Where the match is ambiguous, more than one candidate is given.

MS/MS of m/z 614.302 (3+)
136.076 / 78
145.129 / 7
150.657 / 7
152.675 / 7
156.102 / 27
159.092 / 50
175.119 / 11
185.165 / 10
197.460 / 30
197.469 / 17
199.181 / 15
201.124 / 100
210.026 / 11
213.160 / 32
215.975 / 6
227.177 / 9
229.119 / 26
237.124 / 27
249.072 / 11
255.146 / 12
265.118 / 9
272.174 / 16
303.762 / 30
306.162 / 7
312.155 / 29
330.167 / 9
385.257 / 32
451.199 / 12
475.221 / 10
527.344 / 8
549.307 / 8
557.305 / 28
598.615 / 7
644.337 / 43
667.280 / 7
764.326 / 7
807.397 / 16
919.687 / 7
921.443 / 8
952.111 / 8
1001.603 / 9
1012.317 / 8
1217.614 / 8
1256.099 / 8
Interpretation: DITYWIQNYSGDLPR
Conf.: confident
Lower-ranked matches: n/a
Mods: none | Molecular formula: C84H121N21O26 | Calculated mass: 1839.8792 Da | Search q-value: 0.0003 | Precursor neutral mass: 1839.884 Da
Identified fragments: 175.12 y1, 272.17 y2, 385.26 y3, 557.31 y5, 644.34 y6, 807.40 y7, 921.44 y8, 229.12 b2, 330.17 b3, 255.15 y2-NH3, 312.16 b3-H2O, 475.22 b4-H2O, 201.12 a2, 237.12 internal-TY-CO, 265.12 internal-TY, 451.20 internal-TYW, 136.08 imm(Y), 159.09 imm(W)

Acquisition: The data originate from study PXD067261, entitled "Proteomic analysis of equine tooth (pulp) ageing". Sampled organism(s): Equus caballus. Enzyme used for proteolysis: trypsin. Tandem mass spectra were obtained on Q Exactive HF.